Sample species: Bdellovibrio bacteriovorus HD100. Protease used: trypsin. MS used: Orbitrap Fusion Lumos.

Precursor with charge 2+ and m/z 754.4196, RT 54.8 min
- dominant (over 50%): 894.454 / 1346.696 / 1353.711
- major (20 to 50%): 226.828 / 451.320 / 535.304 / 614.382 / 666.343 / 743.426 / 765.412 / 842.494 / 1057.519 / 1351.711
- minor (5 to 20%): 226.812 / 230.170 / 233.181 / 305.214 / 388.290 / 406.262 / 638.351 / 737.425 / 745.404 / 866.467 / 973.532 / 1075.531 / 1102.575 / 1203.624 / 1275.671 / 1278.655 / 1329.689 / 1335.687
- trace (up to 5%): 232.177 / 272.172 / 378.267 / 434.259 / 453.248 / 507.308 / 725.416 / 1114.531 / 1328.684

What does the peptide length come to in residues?
7 amino acid residues.

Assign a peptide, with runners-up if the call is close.
(tmtpro)-TEMVEYK(tmtpro)
Match probability: 99%

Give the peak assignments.
451.320	y1
614.382	y2
743.426	y3
842.494	y4
973.532	y5
1102.575	y6
406.262	b1
535.304	b2
666.343	b3
765.412	b4
894.454	b5
1057.519	b6
725.416	y3-H2O
378.267	a1
507.308	a2
638.351	a3
305.214	cleaved tag

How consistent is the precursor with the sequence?
The calculated value is m/z 754.4197, and the resulting error is -0.2 ppm.